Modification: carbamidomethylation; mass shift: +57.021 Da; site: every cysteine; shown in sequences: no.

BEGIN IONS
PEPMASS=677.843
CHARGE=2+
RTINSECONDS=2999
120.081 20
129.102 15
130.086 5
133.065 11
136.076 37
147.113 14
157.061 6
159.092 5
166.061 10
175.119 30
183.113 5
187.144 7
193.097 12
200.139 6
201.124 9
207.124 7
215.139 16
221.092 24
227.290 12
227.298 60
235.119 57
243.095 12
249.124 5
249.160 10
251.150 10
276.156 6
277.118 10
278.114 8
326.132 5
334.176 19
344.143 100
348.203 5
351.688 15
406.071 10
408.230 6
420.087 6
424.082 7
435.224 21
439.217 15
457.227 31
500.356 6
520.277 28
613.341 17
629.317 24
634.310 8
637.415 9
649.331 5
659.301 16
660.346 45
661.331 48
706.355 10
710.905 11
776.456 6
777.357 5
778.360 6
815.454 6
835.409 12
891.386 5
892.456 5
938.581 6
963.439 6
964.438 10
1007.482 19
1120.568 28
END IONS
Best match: PHIDSVWPFEK
Assignment confidence: confident
Alternative assignments: none in contention
Molecular formula: C65H91N15O17
Intensity explained: 26%
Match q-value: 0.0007
Protein match: Synaptic vesicle membrane protein VAT-1 homolog (VAT1, Q99536)
Position in protein: 356-366
Taxon: Homo sapiens
Observed mass: 1353.671 Da
Stretches of unproven order: S5-V6, P8-F9
Assigned peaks:
* 147.113 = y1
* 276.156 = y2
* 520.277 = y4
* 706.355 = y5
* 892.456 = y7
* 1007.482 = y8
* 1120.568 = y9
* 629.317 = y10^2+
* 235.119 = b2
* 348.203 = b3
* 649.331 = b6
* 835.409 = b7
* 129.102 = y1-H2O
* 130.086 = y1-NH3
* 207.124 = a2
* 120.081 = imm F
* 159.092 = imm W

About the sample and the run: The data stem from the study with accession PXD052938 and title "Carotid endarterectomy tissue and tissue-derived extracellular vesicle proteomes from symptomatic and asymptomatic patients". The sample was prepared from Homo sapiens. Peptides were produced with trypsin as the protease. Mass spectrometer Orbitrap Exploris 480, fragmentation HCD.